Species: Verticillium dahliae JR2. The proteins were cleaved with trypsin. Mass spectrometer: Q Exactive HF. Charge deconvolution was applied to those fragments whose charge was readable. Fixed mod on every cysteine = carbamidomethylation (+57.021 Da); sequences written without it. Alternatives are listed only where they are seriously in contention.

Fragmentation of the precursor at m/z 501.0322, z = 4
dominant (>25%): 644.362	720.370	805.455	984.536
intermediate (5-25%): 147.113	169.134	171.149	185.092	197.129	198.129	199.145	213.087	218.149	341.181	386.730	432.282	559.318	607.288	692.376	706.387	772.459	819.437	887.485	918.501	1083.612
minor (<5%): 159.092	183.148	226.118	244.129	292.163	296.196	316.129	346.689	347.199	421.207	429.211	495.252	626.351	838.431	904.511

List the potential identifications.
#1 KYEWLVVVPDKPDTLAK	almost certain

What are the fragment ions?
y1 147.113 | W immonium 159.092 | int(VP-CO) 169.134 | int(VV-CO) 171.149 | int(PD-CO) 185.092 | int(VP) 197.129 | int(VV) 199.145 | int(PD) 213.087 | y2 218.149 | int(DK) 244.129 | b2 292.163 | int(VVP) 296.196 | int(EW) 316.129 | int(PDK) 341.181 | y7 2+ 386.730 | b3 421.207 | int(EWL) 429.211 | y4 432.282 | b4 607.288 | y6-H2O 626.351 | y6 644.362 | a5 692.376 | b5 720.370 | y7 772.459 | b6 819.437 | y8 887.485 | b7 918.501 | y9 984.536 | y10 1083.612

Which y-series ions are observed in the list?
y1, y2, y4, y6, y7, y8, y9 and y10.

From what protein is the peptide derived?
YCII-related domain-containing protein (BJF96_g2628, A0A2J8DCP0), residues 34 to 50.

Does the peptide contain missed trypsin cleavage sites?
The sequence shows 1: after K1.